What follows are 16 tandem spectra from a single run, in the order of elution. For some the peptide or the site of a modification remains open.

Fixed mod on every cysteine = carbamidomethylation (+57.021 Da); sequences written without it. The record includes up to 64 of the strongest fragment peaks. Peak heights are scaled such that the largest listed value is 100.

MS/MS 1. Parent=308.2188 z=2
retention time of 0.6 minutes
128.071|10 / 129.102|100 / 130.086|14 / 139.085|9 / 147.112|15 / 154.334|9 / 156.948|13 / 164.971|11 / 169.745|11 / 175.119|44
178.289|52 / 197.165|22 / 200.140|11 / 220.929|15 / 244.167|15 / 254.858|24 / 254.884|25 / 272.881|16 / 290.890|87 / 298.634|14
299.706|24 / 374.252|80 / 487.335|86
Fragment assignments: nothing assigned
Plausible peptides: not identified

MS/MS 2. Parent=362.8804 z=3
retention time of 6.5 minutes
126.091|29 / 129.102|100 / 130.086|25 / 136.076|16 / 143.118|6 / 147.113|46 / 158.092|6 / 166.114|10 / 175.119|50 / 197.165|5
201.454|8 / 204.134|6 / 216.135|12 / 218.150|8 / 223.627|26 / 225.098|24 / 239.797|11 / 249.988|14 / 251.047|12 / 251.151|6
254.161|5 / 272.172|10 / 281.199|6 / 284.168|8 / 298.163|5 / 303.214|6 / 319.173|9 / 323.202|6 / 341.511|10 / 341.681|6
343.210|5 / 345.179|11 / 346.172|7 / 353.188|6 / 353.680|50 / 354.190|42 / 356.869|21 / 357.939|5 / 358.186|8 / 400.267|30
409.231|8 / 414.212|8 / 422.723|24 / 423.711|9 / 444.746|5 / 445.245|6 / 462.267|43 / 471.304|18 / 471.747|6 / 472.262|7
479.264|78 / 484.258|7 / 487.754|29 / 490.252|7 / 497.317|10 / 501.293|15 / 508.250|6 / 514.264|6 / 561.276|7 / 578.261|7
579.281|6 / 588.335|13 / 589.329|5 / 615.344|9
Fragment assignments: nothing assigned
Plausible peptides: no confident match

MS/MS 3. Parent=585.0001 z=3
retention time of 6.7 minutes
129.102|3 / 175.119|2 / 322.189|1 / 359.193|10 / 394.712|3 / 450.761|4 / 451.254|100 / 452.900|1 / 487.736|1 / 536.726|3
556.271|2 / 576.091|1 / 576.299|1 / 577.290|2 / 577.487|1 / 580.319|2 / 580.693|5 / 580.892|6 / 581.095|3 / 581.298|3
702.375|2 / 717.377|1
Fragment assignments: nothing assigned
Plausible peptides: unidentified

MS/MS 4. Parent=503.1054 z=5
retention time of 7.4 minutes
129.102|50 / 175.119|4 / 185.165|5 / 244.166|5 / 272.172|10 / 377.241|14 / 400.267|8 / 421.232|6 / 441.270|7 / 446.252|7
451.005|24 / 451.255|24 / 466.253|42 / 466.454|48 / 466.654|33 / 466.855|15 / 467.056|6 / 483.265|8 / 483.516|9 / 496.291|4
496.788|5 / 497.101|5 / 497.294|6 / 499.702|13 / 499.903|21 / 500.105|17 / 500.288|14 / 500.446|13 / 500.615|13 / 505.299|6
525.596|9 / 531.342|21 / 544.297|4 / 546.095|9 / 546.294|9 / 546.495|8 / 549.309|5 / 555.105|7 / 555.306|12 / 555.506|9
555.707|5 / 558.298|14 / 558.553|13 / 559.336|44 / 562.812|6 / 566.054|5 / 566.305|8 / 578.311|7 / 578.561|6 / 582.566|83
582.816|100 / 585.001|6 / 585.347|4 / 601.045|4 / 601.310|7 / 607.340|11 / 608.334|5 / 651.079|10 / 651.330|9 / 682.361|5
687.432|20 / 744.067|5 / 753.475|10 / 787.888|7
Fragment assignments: nothing assigned
Plausible peptides: not identified

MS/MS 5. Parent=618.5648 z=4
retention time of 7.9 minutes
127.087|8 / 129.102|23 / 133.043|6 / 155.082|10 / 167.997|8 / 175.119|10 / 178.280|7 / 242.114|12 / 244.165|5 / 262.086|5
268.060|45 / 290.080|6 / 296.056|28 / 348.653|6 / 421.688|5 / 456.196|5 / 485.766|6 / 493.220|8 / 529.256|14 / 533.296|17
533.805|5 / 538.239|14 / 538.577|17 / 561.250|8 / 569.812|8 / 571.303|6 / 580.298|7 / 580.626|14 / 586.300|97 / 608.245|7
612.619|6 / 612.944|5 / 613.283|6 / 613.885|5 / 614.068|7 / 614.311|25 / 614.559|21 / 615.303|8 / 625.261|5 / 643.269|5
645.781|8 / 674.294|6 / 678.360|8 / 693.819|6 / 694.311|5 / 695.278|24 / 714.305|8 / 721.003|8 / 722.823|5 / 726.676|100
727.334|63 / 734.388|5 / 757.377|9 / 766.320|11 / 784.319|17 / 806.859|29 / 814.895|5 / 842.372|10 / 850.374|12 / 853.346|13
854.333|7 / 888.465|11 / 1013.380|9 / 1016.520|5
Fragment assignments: nothing assigned
Plausible peptides: unassigned

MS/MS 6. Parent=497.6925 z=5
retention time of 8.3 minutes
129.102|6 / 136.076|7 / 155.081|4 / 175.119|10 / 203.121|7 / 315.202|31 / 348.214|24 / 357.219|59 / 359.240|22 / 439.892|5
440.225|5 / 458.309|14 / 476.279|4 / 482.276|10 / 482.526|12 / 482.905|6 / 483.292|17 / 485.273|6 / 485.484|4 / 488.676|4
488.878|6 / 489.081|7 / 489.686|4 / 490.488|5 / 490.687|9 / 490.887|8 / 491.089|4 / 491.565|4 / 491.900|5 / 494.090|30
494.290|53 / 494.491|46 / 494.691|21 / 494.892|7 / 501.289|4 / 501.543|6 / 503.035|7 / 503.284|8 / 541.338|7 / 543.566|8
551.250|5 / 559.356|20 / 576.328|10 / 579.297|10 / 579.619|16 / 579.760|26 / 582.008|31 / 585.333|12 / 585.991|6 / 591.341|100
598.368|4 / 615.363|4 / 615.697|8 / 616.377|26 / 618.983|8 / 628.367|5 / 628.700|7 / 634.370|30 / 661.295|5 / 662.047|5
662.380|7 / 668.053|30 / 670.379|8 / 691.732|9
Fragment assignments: nothing assigned
Plausible peptides: unassigned

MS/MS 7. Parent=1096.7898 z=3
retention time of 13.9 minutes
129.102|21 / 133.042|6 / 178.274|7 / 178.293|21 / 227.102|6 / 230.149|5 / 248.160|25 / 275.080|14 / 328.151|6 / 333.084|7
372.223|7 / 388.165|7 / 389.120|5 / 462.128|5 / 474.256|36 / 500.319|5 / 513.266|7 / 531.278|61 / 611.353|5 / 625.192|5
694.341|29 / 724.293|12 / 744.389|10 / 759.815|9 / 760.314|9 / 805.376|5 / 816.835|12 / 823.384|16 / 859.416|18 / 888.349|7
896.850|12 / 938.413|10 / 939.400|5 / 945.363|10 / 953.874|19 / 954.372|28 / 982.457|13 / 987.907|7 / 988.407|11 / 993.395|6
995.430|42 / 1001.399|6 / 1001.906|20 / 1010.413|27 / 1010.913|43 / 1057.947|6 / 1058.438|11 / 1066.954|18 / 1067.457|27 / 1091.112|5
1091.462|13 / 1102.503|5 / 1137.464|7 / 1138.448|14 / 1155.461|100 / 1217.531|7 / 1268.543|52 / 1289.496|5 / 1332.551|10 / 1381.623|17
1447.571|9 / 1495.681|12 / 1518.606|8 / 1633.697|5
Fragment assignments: nothing assigned
Plausible peptides: unknown

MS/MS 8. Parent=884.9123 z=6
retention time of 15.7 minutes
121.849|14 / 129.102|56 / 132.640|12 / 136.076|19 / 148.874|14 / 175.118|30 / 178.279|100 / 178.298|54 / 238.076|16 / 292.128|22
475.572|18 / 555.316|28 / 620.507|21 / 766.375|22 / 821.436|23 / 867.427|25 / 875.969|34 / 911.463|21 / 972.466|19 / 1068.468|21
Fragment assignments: nothing assigned
Plausible peptides: no confident match

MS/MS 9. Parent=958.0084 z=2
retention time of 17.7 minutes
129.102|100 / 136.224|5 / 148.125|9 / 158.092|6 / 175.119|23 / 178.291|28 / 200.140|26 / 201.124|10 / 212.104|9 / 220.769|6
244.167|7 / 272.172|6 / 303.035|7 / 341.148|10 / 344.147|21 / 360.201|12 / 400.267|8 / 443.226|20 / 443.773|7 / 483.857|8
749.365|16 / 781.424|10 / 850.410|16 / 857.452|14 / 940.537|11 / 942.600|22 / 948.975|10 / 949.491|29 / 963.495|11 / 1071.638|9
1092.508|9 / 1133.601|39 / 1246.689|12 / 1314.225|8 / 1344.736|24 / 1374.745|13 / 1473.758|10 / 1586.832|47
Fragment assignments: nothing assigned
Plausible peptides: no confident match
Seems to contain ions of: AGAKPDQIGIITPYEGQR [z=2] - y1 = 175.119, y3 = 360.201, b8 = 781.424, y7 = 850.410, y8 = 963.495, y10 = 1133.601, y12 = 1374.745

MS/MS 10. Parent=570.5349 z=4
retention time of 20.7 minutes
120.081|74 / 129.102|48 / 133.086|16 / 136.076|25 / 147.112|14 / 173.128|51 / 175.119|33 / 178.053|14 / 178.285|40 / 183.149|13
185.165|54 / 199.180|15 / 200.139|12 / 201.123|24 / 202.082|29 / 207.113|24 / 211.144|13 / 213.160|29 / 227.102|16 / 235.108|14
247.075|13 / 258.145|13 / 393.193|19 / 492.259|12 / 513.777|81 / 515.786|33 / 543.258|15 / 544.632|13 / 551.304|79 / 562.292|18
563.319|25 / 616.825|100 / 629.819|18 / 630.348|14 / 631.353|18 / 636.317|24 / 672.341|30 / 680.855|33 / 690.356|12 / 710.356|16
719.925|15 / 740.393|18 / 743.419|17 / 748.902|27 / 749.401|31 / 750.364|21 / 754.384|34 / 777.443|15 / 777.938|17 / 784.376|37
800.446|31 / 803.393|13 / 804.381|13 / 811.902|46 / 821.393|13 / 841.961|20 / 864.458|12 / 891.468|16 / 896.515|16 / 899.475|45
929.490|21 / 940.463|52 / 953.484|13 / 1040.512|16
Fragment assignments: nothing assigned
Plausible peptides: unknown

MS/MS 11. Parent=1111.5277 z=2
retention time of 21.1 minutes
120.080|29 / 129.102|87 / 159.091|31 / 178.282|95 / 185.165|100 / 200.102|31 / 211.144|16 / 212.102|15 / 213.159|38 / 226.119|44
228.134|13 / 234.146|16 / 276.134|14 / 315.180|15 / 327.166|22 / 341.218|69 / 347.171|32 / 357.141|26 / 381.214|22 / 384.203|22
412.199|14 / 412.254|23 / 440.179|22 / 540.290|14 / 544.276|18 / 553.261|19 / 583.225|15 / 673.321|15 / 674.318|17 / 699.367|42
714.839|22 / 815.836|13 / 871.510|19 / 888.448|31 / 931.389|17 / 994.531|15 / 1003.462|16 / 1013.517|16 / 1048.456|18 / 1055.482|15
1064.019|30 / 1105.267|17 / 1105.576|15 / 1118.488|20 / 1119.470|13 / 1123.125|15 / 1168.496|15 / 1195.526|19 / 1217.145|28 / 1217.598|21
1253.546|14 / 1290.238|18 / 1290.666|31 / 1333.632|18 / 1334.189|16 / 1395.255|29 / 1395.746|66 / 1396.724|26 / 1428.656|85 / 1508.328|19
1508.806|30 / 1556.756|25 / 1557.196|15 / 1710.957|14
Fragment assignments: nothing assigned
Plausible peptides: not identified

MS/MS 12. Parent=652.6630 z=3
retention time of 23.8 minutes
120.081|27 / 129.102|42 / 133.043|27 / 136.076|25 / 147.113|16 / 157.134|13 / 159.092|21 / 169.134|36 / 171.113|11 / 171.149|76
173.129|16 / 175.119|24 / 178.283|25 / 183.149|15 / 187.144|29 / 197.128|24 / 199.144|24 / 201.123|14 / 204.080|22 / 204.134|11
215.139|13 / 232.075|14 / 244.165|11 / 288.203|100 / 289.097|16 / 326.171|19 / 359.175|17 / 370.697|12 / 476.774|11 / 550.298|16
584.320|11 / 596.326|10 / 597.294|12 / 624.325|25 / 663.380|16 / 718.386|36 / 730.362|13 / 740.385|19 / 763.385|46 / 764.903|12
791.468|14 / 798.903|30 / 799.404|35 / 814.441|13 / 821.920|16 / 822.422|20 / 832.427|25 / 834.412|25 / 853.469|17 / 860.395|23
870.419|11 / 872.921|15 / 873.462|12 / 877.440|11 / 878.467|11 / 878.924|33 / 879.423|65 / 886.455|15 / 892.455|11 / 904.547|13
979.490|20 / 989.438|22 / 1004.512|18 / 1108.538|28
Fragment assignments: nothing assigned
Plausible peptides: unassigned

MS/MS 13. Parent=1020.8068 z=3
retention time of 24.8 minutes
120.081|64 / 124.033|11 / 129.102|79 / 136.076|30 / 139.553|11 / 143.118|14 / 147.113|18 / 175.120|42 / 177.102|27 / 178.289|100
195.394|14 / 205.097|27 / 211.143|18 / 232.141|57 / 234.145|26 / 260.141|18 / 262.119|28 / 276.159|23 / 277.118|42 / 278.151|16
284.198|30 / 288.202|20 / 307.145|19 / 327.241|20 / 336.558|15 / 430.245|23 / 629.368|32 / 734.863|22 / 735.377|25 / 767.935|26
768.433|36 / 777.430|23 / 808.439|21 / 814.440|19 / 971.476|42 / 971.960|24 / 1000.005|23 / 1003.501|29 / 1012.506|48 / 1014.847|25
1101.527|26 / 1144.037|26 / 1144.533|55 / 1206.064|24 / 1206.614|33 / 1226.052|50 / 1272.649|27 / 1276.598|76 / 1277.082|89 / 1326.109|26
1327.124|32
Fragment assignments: nothing assigned
Plausible peptides: unidentified

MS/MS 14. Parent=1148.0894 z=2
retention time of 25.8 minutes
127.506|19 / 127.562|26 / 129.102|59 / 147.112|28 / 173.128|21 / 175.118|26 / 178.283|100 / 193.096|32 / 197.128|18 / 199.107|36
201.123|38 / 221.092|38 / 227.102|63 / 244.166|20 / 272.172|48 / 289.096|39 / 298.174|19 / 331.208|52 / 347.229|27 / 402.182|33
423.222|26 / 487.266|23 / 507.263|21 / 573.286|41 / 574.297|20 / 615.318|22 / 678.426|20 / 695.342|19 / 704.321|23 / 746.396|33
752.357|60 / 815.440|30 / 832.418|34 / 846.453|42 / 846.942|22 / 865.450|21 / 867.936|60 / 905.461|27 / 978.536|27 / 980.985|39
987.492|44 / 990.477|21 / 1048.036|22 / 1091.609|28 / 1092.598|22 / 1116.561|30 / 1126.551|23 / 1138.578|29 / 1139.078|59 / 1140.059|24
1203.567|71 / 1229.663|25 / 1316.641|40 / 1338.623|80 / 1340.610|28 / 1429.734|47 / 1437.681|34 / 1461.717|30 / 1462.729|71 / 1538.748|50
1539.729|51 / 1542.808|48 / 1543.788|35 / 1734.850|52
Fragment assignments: nothing assigned
Plausible peptides: unidentified
Seems to contain ions of: TVMVGDRLDTDILLGSTCSLK [z=2] - y1 = 147.112, b2 = 201.123, y3 = 347.229, y4 = 507.263, y6 = 695.342, y7 = 752.357, y8 = 865.450, b9 = 987.492, y10 = 1091.609, b11 = 1203.567, b13 = 1429.734

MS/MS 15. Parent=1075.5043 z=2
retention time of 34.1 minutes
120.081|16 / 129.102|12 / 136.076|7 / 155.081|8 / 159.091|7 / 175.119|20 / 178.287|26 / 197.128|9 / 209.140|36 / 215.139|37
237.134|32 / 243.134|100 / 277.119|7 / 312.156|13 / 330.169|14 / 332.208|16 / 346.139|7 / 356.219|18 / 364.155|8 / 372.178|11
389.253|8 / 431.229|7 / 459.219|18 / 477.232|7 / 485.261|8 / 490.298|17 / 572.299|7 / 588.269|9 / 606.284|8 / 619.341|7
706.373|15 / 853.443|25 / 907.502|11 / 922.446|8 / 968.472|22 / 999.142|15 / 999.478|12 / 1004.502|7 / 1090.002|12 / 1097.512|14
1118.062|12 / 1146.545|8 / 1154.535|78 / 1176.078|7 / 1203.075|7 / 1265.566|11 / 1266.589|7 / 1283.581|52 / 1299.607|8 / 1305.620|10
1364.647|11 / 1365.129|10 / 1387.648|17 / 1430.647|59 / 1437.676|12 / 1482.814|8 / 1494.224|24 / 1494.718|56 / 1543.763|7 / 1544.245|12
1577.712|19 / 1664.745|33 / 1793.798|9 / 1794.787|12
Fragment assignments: nothing assigned
Plausible peptides: no peptide assigned
Seems to contain ions of: IEIESFFEGEDFSETLTR [z=2] - y1 = 175.119, b2 = 243.134, b3 = 356.219, y3 = 389.253, b4 = 485.261, y4 = 490.298, y5 = 619.341, y6 = 706.373, y7 = 853.443, y8 = 968.472, y9 = 1097.512, y10 = 1154.535, y11 = 1283.581, y12 = 1430.647, y13 = 1577.712, y14 = 1664.745, y15 = 1793.798

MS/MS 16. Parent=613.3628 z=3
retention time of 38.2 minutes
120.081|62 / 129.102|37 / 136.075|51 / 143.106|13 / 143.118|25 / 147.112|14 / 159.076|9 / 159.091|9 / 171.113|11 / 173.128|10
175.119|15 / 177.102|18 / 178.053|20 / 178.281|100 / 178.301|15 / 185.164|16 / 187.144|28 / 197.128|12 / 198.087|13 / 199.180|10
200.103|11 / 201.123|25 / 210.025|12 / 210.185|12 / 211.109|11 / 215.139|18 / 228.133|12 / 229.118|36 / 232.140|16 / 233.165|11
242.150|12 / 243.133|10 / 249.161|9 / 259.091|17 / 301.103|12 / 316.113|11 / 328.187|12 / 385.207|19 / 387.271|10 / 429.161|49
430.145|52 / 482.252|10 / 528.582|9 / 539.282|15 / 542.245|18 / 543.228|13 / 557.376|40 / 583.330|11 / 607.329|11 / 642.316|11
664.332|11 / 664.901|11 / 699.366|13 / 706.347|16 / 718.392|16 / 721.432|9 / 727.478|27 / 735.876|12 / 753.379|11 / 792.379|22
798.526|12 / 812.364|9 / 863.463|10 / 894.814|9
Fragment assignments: y1 +R = 175.119, y3 +VL = 387.271, y5 +GI = 557.376, y7 +GL = 727.478, y8 +A = 798.526, b2 +LQ = 242.150
Plausible peptides:
* LQNLLSELEAGLGIVLR 0.65

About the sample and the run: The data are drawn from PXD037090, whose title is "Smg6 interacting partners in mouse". The sample comes from Mus musculus. Sample details: material: chromatoid body from testis; genotype: Smg6 germ-cell conditional knockout (Ngn3-Cre); extract: DDX4 immunoprecipitation (chromatoid body isolation). The digestion used trypsin. For these measurements the instrument was LTQ Orbitrap Elite and fragmentation was done by HCD.